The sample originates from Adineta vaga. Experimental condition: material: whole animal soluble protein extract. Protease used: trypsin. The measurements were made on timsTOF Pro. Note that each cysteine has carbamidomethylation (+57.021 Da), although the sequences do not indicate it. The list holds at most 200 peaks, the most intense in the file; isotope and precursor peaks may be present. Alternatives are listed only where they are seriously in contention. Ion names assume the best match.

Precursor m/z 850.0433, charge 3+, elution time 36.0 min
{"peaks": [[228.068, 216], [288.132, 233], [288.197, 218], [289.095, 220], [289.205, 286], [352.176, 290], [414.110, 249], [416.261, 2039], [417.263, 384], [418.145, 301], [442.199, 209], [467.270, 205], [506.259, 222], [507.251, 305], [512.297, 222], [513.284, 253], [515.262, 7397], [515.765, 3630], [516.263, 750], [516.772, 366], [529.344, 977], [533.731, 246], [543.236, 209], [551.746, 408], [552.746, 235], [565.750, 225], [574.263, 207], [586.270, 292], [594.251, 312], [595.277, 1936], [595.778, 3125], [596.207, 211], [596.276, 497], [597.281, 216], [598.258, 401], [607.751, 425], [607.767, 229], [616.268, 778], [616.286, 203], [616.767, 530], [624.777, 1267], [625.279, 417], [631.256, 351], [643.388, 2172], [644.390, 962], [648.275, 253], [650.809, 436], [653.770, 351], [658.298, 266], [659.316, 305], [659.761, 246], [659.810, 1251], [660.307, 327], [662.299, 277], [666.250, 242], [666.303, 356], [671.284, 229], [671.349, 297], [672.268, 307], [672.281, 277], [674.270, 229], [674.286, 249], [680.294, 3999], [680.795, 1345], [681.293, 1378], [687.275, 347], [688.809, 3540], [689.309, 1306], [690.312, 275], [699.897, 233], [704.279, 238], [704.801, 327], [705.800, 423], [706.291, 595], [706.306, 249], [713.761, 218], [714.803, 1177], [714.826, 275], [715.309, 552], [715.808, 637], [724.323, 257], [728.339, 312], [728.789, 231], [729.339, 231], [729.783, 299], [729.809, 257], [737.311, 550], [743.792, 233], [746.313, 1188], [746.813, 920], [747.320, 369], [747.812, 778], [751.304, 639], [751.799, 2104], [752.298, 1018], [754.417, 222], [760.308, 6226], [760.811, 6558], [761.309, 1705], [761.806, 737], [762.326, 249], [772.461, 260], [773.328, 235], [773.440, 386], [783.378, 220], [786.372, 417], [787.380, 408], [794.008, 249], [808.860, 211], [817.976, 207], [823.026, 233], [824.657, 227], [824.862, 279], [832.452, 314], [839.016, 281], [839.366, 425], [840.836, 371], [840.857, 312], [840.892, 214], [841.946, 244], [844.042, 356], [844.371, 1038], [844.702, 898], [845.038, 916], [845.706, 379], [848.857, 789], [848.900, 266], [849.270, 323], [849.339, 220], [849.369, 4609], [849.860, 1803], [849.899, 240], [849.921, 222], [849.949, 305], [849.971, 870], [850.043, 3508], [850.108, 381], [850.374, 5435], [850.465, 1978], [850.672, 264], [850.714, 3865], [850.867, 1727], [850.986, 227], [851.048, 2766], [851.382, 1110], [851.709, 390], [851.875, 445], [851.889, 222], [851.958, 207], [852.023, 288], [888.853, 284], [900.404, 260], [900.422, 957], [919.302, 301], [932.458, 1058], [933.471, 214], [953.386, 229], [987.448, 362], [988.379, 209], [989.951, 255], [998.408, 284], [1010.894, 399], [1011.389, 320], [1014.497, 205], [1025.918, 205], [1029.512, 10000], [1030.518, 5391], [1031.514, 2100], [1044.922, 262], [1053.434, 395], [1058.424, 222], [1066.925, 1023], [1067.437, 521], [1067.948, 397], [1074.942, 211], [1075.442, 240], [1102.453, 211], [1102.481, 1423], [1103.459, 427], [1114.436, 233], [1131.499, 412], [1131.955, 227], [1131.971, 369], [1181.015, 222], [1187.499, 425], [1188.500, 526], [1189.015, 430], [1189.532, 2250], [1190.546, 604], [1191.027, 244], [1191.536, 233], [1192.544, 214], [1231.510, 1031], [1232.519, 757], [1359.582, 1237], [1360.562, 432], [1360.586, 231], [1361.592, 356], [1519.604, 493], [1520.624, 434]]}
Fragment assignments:
| m/z | ion |
|---|---|
| 416.261 | y3+ |
| 529.344 | y4+ |
| 643.388 | y5+ |
| 932.458 | y7+ |
| 1029.512 | y8+ |
| 515.262 | y8++ |
| 1189.532 | y9+ |
| 595.277 | y9++ |
| 659.316 | y10++ |
| 824.862 | y13++ |
| 1074.942 | y17++ |
| 1131.499 | y18++ |
| 1188.500 | y19++ |
| 671.349 | b6+ |
| 786.372 | b7+ |
| 900.422 | b8+ |
| 987.448 | b9+ |
| 1102.481 | b10+ |
| 551.746 | b10++ |
| 1231.510 | b11+ |
| 616.268 | b11++ |
| 1359.582 | b12+ |
| 680.294 | b12++ |
| 1519.604 | b13+ |
| 760.308 | b13++ |
| 888.853 | b15++ |
| 953.386 | b16++ |
| 1066.925 | b18++ |
| 1187.499 | b20++ |
| 754.417 | y6-H2O+ |
| 506.259 | y8-H2O++ |
| 586.270 | y9-H2O++ |
| 714.826 | y11-H2O++ |
| 988.379 | y16-NH3++ |
| 442.199 | b8-NH3++ |
| 543.236 | b10-NH3++ |
| 607.751 | b11-NH3++ |
| 671.284 | b12-H2O++ |
| 751.304 | b13-H2O++ |
| 751.799 | b13-NH3++ |
| 1058.424 | b18-NH3++ |
| 844.042 | precursor-H2O+++ |
| 844.371 | precursor-NH3+++ |
| 850.043 | precursor+++ |
| 289.095 | QC internal |
| 417.263 | y3+ iso1 |
| 515.765 | y8++ iso1 |
| 516.263 | y8++ iso2 |
| 616.767 | b11++ iso1 |
| 644.390 | y5+ iso1 |
| 680.795 | b12++ iso1 |
| 681.293 | b12++ iso2 |
| 752.298 | b13-NH3++ iso1 |
| 760.811 | b13++ iso1 |
| 761.309 | b13++ iso2 |
| 761.806 | b13++ iso3 |
| 787.380 | b7+ iso1 |
| 844.702 | precursor-NH3+++ iso1 |
| 845.038 | precursor-NH3+++ iso2 |
| 850.374 | precursor+++ iso1 |
| 850.714 | precursor+++ iso2 |
| 851.048 | precursor+++ iso3 |
| 1030.518 | y8+ iso1 |
| 1031.514 | y8+ iso2 |
| 1075.442 | y17++ iso1 |
| 1232.519 | b11+ iso1 |
| 1360.586 | b12+ iso1 |
| 1361.592 | b12+ iso2 |
Proposed peptide: TANIRDDNSDEQCPCENIQIR [firm]
Error: +0.1 ppm | Matched intensity: 62% | Backbone bonds with an ion: 17 of 20 | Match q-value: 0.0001